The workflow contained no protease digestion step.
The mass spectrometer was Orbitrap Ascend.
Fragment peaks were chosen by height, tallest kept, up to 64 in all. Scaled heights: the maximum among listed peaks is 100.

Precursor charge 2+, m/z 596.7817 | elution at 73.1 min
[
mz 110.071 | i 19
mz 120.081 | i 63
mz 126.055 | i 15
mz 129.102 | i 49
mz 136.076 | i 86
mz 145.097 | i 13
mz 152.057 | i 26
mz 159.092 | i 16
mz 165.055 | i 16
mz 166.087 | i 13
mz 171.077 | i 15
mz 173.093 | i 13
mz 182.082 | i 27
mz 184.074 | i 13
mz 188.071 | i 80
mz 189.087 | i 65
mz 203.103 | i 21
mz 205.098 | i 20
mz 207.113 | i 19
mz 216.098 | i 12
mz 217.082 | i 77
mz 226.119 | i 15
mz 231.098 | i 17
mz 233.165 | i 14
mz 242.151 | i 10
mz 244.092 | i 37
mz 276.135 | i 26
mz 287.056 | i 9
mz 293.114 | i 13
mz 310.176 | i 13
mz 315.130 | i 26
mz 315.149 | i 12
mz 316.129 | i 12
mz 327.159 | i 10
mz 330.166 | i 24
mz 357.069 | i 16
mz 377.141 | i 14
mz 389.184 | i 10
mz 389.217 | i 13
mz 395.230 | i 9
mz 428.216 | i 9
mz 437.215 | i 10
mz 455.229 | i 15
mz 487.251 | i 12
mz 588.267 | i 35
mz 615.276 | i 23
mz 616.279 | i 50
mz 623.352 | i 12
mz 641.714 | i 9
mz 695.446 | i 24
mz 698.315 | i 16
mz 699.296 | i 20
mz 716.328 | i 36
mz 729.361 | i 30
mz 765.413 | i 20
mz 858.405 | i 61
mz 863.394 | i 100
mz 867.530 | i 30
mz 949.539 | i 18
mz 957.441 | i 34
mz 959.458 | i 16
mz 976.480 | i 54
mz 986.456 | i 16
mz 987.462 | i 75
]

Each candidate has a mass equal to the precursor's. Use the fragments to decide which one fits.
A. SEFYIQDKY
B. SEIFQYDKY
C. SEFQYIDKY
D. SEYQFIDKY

B fits best.

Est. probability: 99%
Interpreted peaks: {"imm. F": 120.08, "imm. Y": 136.08, "y1": 182.08, "a2": 189.09, "b2": 217.08, "y2": 310.18, "b3": 330.17, "int(IFQ)": 389.22, "y4": 588.27, "y5-H2O": 698.32, "y5-NH3": 699.30, "y5": 716.33, "y6": 863.39, "y7-NH3": 959.46, "y7": 976.48}
Further peaks fit a co-eluting peptide: NEALLEGAKTF (2+), giving y1 166.09, b2 244.09, b3 315.13, y3 395.23, b4 428.22, y7 765.41, y9 949.54